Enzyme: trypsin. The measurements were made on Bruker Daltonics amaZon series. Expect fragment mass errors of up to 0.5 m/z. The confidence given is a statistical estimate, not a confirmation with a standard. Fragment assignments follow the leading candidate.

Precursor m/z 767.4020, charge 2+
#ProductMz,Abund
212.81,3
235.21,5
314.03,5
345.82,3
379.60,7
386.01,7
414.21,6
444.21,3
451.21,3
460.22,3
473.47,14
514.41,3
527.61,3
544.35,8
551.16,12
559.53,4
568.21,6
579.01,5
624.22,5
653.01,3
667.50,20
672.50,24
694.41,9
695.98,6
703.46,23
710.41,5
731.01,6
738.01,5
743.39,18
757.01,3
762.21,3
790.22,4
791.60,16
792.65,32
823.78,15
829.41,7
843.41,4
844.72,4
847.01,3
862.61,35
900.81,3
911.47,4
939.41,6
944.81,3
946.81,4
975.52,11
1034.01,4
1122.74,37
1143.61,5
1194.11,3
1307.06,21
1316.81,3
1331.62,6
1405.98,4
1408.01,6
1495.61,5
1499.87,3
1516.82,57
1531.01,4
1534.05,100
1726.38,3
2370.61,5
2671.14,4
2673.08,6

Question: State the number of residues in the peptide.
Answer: It contains 14 residues.

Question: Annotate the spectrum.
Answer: 460.22 = y4, 559.53 = b5, 672.50 = b6, 694.41 = y6, 703.46 = y13++, 743.39 = b7, 791.60 = y7, 823.78 = b8-NH3, 862.61 = y8, 911.47 = b9, 975.52 = y9, 1122.74 = y10, 1316.81 = y12-H2O, 1405.98 = y13

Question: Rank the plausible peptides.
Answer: KAPDFIAPAYQQGK (prob. 99%)

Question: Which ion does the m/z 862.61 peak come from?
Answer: At m/z 862.61: y8, corresponding to the last 8 residues (APAYQQGK), charge 1+.

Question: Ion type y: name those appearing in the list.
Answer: y4, y6, y7, y8, y9, y10 and y13.

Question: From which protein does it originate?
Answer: Alkyl hydroperoxide reductase C (dnl_49430, A0A975BC08), residues 45 to 58.

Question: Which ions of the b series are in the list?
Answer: b5, b6, b7 and b9.